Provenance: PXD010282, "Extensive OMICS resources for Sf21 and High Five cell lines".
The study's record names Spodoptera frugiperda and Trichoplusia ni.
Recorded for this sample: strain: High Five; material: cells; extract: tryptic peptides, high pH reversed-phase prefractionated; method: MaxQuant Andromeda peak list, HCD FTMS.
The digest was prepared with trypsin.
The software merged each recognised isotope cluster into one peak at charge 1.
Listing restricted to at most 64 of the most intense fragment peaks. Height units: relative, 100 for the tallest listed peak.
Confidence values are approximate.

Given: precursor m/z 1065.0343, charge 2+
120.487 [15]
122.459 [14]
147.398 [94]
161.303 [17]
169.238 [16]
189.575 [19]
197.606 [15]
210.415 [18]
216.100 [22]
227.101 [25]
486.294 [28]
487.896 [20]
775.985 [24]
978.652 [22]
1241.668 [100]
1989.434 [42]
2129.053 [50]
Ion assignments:
216.100: b2
486.294: y4
1241.668: y11
2129.053: p
Interpretation: SQNEVDSKPLSESIEPEIK - about even